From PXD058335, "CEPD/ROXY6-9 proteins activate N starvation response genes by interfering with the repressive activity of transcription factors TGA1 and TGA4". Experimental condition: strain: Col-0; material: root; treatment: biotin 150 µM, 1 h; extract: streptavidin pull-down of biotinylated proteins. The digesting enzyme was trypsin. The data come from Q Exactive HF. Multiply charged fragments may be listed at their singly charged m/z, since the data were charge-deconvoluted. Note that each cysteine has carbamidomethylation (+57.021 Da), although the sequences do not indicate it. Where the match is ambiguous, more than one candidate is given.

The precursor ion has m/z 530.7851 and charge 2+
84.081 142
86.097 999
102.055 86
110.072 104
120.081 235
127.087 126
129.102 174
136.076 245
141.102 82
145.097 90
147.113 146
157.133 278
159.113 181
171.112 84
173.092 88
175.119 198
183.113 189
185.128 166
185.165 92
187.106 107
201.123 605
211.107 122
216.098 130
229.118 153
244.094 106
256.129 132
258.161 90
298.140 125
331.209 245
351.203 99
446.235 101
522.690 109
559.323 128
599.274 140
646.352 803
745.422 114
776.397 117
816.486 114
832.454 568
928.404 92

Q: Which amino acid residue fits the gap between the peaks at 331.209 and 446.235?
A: gap=115.026; residue=aspartate (D); residue mass=115.027

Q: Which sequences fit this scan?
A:
- EVSVSLDGVR | 99%

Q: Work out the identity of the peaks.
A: 175.12 is y1; 331.21 is y3; 446.24 is y4; 559.32 is y5; 646.35 is y6; 745.42 is y7; 832.45 is y8; 229.12 is b2; 211.11 is b2-H2O; 298.14 is b3-H2O; 102.06 is a1; 201.12 is a2; 159.11 is internal-VS-CO; 187.11 is internal-VS; 86.10 is Imm-L/I